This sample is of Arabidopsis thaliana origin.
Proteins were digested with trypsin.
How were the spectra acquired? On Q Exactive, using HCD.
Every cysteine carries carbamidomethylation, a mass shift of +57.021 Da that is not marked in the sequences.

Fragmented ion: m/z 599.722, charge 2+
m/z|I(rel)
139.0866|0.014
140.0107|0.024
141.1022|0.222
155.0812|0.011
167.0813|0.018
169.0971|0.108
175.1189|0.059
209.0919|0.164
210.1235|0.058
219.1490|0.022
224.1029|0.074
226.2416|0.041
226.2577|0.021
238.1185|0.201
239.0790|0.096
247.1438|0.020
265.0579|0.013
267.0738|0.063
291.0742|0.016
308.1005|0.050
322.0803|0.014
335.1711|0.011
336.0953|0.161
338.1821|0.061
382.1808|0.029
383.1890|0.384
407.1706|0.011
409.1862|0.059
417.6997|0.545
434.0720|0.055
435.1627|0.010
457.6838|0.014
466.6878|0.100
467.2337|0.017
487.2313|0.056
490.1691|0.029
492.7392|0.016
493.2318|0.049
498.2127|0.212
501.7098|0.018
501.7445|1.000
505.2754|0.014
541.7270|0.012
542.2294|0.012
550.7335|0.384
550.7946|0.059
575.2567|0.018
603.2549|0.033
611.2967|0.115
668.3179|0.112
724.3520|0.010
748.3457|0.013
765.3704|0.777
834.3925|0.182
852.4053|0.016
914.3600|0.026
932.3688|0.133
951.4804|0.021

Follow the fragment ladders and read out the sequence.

Precursor m/z = 599.722, charge = 2+, neutral mass = 1197.429 Da.

The y series is read from the C-terminus and starts from water plus a proton (19.018):
y1 175.1189: +156.1011 = R
y2 338.1821: +163.0632 = Y
y3 498.2127: +160.0306 = C(+57.02)
y4 611.2967: +113.0840 = L/I
y5 668.3179: +57.0212 = G
y6 765.3704: +97.0525 = P
y7 932.3688: +166.9984 = S(+79.97)
Spacing between the final y ion and MH+: 266.07 = a gap that this step does not resolve

b series read N-terminus first; origin at a proton (1.007):
b 267.0738: +266.0665 = a gap that this step does not resolve
b 434.0720: +166.9982 = S(+79.97)

Result: [266.0665 Da]S(+79.97)PGLCYR, incomplete where a mass is shown. L = Leu or Ile.

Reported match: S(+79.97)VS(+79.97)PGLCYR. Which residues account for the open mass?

266.0665 = S(+79.97)V (calculated 266.067)
Total: 1197.429 Da calculated, 1197.429 Da from the precursor.

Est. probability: 99%
Peak identities: a1 at 140.0107, int PG at 155.0812, b2-H3PO4 at 169.0971, y1 at 175.1189, a2 at 239.0790, int S(+79.97)P at 265.0579, b2 at 267.0738, int S(+79.97)PG at 322.0803, b3-H3PO4 at 336.0953, y2 at 338.1821, y6++ at 383.1890, y7-H3PO4++ at 417.6997, b3 at 434.0720, int S(+79.97)PGL at 435.1627, y7-H2O++ at 457.6838, y7++ at 466.6878, y8-H3PO4++ at 467.2337, b5-H3PO4 at 490.1691, y3 at 498.2127, prec-H3PO4++ at 550.7335, b6-H3PO4 at 603.2549, y4 at 611.2967, y5 at 668.3179, y6-NH3 at 748.3457, y6 at 765.3704, y7-H3PO4 at 834.3925, y7-H2O at 914.3600, y7 at 932.3688